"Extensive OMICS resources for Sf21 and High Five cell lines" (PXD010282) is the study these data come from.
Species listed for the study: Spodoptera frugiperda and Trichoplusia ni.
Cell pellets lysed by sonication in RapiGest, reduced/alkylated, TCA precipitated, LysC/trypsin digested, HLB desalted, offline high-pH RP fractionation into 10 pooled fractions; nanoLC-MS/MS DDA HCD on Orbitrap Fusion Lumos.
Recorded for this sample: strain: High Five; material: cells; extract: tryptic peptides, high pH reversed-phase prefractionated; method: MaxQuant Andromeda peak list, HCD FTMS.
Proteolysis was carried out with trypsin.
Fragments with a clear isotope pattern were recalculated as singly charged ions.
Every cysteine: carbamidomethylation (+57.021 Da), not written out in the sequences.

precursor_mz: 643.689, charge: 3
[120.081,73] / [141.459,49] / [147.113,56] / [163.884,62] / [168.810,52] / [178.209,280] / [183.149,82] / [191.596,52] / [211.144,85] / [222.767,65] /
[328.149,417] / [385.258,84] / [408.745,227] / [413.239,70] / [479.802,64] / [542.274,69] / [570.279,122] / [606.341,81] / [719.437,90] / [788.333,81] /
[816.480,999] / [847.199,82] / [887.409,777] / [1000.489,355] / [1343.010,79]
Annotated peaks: y1 at 147.113 | y6 at 606.341 | y7 at 719.437 | y8 at 816.480 | y8++ at 408.745 | b6 at 788.333 | b7 at 887.409 | b8 at 1000.489 | int(IP-CO) at 183.149 | int(IP) at 211.144
Best candidate: LMYHDQVIIPLSTTGLK
Estimated confidence: good
Runners-up: none
Formula: C88H145N21O25S | Measured neutral mass: 1928.045 Da